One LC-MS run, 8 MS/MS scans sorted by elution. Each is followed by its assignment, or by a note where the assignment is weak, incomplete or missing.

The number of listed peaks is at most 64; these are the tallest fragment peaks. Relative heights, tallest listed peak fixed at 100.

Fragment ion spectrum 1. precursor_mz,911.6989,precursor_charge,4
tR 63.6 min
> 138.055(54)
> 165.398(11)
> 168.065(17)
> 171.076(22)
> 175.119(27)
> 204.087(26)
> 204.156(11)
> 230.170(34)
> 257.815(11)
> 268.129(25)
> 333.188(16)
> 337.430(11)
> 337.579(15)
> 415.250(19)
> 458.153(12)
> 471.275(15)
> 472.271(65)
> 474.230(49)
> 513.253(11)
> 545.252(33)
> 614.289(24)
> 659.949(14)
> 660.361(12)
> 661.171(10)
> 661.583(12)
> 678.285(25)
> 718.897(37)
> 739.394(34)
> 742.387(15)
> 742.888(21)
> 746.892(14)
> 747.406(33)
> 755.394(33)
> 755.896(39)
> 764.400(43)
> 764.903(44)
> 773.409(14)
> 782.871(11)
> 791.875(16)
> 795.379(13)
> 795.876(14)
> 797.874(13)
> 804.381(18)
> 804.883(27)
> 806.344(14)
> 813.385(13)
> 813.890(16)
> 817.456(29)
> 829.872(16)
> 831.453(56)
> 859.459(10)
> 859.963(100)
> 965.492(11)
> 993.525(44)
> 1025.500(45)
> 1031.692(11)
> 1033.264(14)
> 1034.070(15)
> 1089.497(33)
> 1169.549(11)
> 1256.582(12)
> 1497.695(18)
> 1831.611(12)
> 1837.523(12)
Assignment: [TMT6plex]-GGAGPP[Oxidation]GPEGGK[TMT6plex]GPAGPP[Oxidation]GPP[Oxidation]GASGSP[Oxidation]GLQGM[Oxidation]P[Oxidation]GER
Confidence in the match: 35%
Identified fragments: y1 175.12, y4 474.23, y6 678.29, y7 806.34, y10 1089.50, y10 2+ 545.25, y17 2+ 829.87, b3 415.25, b4 472.27, b7 739.39, b9 965.49, b12 2+ 718.90, b13 2+ 747.41, b15 2+ 831.45, b16 2+ 859.96, b19 2+ 993.53, y6-CH4SO 614.29, y10-CH4SO 1025.50, y10-CH4SO 2+ 513.25, y12-CH4SO 1169.55, y13-CH4SO 1256.58, y16-CH4SO 1497.70, y17-CH4SO 2+ 797.87, internal GPP[Oxidation] 268.13, intact tag 230.17

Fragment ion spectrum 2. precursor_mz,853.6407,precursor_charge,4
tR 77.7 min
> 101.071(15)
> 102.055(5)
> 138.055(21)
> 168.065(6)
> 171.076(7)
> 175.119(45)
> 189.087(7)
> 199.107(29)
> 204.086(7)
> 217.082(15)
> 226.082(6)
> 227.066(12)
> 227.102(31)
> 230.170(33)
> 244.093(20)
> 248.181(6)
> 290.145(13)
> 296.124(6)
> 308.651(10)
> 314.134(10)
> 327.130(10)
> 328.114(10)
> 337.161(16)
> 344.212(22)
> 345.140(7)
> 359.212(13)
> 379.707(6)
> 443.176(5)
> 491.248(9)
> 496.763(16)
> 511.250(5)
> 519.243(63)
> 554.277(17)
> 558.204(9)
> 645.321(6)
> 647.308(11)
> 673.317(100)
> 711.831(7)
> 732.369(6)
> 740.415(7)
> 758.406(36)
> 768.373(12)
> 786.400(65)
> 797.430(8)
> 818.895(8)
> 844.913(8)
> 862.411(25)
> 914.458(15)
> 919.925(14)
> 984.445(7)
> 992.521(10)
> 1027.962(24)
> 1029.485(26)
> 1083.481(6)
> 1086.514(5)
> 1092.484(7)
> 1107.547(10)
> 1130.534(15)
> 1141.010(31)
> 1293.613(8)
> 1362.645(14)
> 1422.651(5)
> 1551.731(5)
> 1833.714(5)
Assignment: [TMT6plex]-EC[Carbamidomethyl]PGIQDTPESEDSTLEADDEK[TMT6plex]SEDR at M+1
Confidence in the match: 99%
Identified fragments: y1 175.12, y2 290.15, y6 992.52, y6 2+ 496.76, y7 1107.55, y7 2+ 554.28, y9 1293.61, y9 2+ 647.31, y10 1422.65, y10 2+ 711.83, y11 2+ 768.37, y12 2+ 818.90, y13 2+ 862.41, y14 2+ 919.93, y15 2+ 984.45, y16 2+ 1027.96, y17 2+ 1092.48, y18 2+ 1141.01, b1 359.21, b2 519.24, b4 673.32, b5 786.40, b6 914.46, b7 1029.49, b8 1130.53, y17-H2O 2+ 1083.48, a2 491.25, a4 645.32, a5 758.41, internal ST-H2O 171.08, internal ST 189.09, internal TP 199.11, internal DT 217.08, internal PE 227.10, internal QD 244.09, internal DTP-H2O 296.12, internal DTP 314.13, internal QDT-H2O 327.13, internal QDT 345.14, internal DTPE 443.18, internal PGIQD 511.25, internal PESED 558.20, immonium Q 101.07, immonium E 102.06, intact tag 230.17

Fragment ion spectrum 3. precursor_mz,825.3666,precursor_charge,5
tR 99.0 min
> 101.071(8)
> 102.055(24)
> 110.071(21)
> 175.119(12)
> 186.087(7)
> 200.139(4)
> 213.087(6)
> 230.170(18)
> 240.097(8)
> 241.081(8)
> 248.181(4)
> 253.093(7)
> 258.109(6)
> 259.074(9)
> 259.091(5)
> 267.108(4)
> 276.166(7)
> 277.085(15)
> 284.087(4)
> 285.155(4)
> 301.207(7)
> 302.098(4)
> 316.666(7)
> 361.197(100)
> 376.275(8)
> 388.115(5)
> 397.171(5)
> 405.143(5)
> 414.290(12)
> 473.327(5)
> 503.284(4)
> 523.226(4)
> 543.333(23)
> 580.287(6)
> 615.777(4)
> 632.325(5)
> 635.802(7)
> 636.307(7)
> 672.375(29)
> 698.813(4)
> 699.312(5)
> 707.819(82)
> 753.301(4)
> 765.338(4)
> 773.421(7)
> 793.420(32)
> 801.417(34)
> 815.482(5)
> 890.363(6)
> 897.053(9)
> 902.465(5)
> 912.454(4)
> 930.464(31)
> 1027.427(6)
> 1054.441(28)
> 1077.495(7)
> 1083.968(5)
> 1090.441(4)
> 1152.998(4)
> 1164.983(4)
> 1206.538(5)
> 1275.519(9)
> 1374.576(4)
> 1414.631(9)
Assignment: [TMT6plex]-ALEEEEM[Oxidation]EQVGQAEHLEEEHDPSPEEQDRDWR at M+1
Confidence in the match: 95%
Identified fragments: y1 175.12, y2 361.20, y4 632.33, y4 2+ 316.67, y9 2+ 615.78, y11 1414.63, y11 2+ 707.82, y12 2+ 765.34, y16 2+ 1027.43, y17 2+ 1083.97, y22 3+ 897.05, b1 301.21, b2 414.29, b3 543.33, b4 672.38, b5 801.42, b6 930.46, b7 1077.50, b8 1206.54, y11-H2O 2+ 698.81, y11-NH3 2+ 699.31, b6-H2O 912.45, a5 773.42, a6 902.47, internal GQ 186.09, internal DP 213.09, internal EQ-H2O 240.10, internal EE-H2O 241.08, internal HD 253.09, internal EQ 258.11, internal EM[Oxidation]-H2O 259.07, internal EE 259.09, internal EH 267.11, internal EM[Oxidation] 277.09, internal QVG 285.16, internal DPSP 397.17, internal M[Oxidation]EQ 405.14, immonium Q 101.07, immonium E 102.06, immonium H 110.07, intact tag 230.17

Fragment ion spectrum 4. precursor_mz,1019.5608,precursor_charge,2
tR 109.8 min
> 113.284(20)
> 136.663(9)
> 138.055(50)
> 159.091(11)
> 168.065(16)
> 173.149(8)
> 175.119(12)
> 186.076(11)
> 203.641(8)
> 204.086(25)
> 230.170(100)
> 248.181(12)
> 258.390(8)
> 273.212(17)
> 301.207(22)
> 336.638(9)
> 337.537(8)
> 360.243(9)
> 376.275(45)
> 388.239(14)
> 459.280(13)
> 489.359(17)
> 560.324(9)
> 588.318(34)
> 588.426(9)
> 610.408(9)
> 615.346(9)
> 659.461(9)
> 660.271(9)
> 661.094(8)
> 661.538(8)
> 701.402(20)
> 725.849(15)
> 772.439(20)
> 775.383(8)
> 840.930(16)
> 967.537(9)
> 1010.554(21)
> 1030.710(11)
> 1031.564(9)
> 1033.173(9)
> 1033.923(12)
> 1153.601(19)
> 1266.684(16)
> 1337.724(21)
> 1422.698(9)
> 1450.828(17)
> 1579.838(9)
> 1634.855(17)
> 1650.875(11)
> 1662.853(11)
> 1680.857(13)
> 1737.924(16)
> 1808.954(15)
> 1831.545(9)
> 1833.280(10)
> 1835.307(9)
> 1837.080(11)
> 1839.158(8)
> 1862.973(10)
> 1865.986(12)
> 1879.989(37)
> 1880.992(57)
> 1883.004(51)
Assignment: [TMT6plex]-ASAELALGENNEVLK[TMT6plex], carrying a sodium ion in place of a proton (+21.982 Da) at an undetermined site
Confidence in the match: 90%
Identified fragments: y1 376.28, y2 489.36, y3 588.43, y6 967.54, y8 1153.60, y9 1266.68, y10 1337.72, y12 1579.84, y13 1650.88, y14 1737.92, b1 301.21, b2 388.24, b3 459.28, b4 588.32, b5 701.40, b6 772.44, b14 1662.85, a1 273.21, a2 360.24, a4 560.32, a14 1634.86, prec-H2O 2+ 1010.55, intact tag 230.17

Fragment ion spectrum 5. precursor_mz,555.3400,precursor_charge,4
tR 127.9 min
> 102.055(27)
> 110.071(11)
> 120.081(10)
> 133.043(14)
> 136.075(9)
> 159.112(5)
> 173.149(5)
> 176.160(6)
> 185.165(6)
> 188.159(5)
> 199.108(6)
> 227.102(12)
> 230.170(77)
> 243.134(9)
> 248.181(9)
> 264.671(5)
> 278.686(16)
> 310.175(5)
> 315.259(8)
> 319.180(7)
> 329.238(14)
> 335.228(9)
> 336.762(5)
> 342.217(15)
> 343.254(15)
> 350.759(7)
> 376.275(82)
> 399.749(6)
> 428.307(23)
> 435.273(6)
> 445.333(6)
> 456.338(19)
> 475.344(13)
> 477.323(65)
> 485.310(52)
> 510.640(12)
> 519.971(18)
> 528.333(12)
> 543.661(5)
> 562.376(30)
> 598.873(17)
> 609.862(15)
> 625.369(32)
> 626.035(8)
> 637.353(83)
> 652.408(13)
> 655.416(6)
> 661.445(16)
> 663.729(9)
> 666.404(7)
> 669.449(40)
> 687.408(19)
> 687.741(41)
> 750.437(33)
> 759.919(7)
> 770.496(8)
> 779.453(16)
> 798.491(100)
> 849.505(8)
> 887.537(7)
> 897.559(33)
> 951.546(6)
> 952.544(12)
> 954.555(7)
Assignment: [TMT6plex]-LK[TMT6plex]GPDINLPEVSVK[TMT6plex], carrying a sodium ion in place of a proton (+21.982 Da) at an undetermined site
Confidence in the match: 90%
Identified fragments: y1 376.28, y2 475.34, y3 562.38, y4 661.45, y9 2+ 625.37, y12 2+ 759.92, y13 3+ 626.04, b1 343.25, b2 2+ 350.76, b5 2+ 485.31, b7 2+ 598.87, b8 2+ 655.42, b10 2+ 779.45, a1 315.26, intact tag 230.17

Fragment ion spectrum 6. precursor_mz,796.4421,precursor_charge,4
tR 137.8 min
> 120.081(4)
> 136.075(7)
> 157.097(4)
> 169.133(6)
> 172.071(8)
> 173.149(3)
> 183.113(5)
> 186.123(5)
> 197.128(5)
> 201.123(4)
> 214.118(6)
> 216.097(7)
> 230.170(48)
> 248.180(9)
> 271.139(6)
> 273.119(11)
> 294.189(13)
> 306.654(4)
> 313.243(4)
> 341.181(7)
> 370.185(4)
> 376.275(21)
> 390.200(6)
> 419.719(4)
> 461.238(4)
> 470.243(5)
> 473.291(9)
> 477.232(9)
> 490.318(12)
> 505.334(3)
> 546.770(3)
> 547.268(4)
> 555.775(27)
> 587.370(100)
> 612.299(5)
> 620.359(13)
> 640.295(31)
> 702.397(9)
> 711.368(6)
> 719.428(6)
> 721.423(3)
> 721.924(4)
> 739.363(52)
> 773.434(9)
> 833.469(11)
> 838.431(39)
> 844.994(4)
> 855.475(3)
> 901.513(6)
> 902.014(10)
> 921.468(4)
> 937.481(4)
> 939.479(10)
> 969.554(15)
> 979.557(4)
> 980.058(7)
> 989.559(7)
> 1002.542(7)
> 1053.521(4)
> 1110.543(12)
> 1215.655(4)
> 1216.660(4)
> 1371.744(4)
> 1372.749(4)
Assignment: [TMT6plex]-C[Carbamidomethyl]SYVVTNGLGVNVFK[TMT6plex]DPVADPNK[TMT6plex] at M+2
Confidence in the match: 99%
Identified fragments: y1 376.28, y2 490.32, y3 587.37, y3 2+ 294.19, y4 702.40, y5 773.43, y7 969.55, y9 2+ 721.42, y12 2+ 901.51, y14 2+ 979.56, b1 390.20, b2 477.23, b3 640.30, b4 739.36, b5 838.43, b6 939.48, b7 1053.52, b8 1110.54, y2-NH3 473.29, y6-NH3 855.48, b6-H2O 921.47, a3 612.30, a4 711.37, internal GV 157.10, internal PV-CO 169.13, internal NG 172.07, internal VT-H2O 183.11, internal VN-CO 186.12, internal PV 197.13, internal VT 201.12, internal VN 214.12, internal TN 216.10, internal GVN 271.14, internal TNG 273.12, internal FK[TMT6plex] 505.33, internal FK[TMT6plex]D 620.36, internal VFK[TMT6plex]D 719.43, immonium F 120.08, immonium Y 136.08, intact tag 230.17, y9 2+ isotope 721.92, y12 2+ isotope 902.01, y14 2+ isotope 980.06

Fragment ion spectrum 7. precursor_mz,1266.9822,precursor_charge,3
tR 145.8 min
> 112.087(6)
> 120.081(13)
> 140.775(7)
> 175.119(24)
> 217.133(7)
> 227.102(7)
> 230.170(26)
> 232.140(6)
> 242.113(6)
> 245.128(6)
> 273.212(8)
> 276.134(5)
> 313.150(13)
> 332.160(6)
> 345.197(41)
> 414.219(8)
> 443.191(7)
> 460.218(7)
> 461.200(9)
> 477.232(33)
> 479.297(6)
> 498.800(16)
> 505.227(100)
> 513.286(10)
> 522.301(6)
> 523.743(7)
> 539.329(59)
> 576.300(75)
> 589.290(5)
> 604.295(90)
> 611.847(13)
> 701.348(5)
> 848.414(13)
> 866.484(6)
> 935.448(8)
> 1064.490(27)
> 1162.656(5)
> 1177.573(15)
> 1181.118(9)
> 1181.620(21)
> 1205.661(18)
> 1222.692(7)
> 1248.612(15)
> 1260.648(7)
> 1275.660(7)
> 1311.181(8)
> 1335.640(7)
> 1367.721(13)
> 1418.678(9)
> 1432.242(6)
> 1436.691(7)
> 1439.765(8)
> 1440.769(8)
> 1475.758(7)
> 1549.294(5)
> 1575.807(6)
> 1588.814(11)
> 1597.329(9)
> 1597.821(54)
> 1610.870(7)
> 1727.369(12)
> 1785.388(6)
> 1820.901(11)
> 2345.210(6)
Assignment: [TMT6plex]-DC[Carbamidomethyl]VPFSELASTPSGAFFQ[Deamidated]GISFPEISTRPPLGR at M+1
Confidence in the match: 70%
Also possible: [TMT6plex]-DC[Carbamidomethyl]VPFSELASTPSGAFFQGISFPEISTRPPLGR at M+2, probability 20%
Either deamidation, or the instrument picked a heavier isotope.
Identified fragments, assuming the first: y1 175.12, y2 232.14, y5 539.33, y9 2+ 498.80, y11 1222.69, y11 2+ 611.85, y22 2+ 1181.62, y24 2+ 1275.66, y25 2+ 1311.18, y26 2+ 1367.72, y27 2+ 1432.24, y28 2+ 1475.76, y29 2+ 1549.29, y30 2+ 1597.82, b1 345.20, b2 505.23, b3 604.30, b4 701.35, b5 848.41, b6 935.45, b7 1064.49, b8 1177.57, b9 1248.61, b10 1335.64, b11 1436.69, y5-NH3 522.30, y8-NH3 866.48, y11-NH3 1205.66, y13-NH3 1439.77, y22-NH3 2345.21, y30-H2O 2+ 1588.81, b11-H2O 1418.68, a2 477.23, a3 576.30, internal PF-CO 217.13, internal PE 227.10, internal PSG 242.11, internal PF 245.13, internal GAF 276.13, internal PSGA 313.15, internal PFS 332.16, internal PSGAF 460.22, internal PFSE 461.20, immonium R-NH3 112.09, immonium F 120.08, intact tag 230.17, y13-NH3 isotope 1440.77

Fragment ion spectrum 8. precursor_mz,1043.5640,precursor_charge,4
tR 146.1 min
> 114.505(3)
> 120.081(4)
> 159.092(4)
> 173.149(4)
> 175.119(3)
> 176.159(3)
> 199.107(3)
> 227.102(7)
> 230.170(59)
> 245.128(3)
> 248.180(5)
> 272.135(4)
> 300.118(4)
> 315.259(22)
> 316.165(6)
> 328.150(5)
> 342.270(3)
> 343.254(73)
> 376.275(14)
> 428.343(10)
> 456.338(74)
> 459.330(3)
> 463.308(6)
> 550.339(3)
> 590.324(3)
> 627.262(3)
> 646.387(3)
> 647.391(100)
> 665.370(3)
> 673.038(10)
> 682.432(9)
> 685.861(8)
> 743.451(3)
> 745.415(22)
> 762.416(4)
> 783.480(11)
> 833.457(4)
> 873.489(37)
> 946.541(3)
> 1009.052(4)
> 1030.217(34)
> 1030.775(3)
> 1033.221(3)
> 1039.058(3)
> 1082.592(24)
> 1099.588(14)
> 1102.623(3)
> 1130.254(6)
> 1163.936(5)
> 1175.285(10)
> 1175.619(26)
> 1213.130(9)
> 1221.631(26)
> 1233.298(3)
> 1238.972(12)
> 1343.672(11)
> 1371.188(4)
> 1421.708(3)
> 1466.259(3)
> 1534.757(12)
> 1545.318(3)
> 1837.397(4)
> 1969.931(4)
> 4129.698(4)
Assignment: [TMT6plex]-LLPETPSDPFAIWQITDRDYRPQVGVIADPSSK[TMT6plex] at M+1
Confidence in the match: 99%
Identified fragments: y1 376.28, y2 463.31, y3 550.34, y4 647.39, y5 762.42, y6 833.46, y7 946.54, y9 1102.62, y14 2+ 873.49, y16 2+ 1009.05, y16 3+ 673.04, y25 3+ 1030.22, y31 3+ 1238.97, b1 343.25, b2 456.34, b4 682.43, b5 783.48, b8 1082.59, b19 2+ 1213.13, b29 3+ 1175.29, a1 315.26, a2 428.34, prec-NH3 4+ 1039.06, internal TP 199.11, internal PE 227.10, internal PF 245.13, internal DR 272.14, internal PSD 300.12, internal PFA 316.17, internal PET 328.15, internal PETPSD 627.26, immonium F 120.08, immonium W 159.09, intact tag 230.17, b29 3+ isotope 1175.62

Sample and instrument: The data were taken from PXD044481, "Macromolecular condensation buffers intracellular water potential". Species of origin: Mus musculus. Experimental condition: material: primary lung fibroblasts; tmt channels: control, hypoosmotic, hyperosmotic, low temperature, high temperature (duplicates) mixed in one run. Protein cleavage by trypsin. The peptide ions were fragmented by HCD; the mass spectrometer was Q Exactive.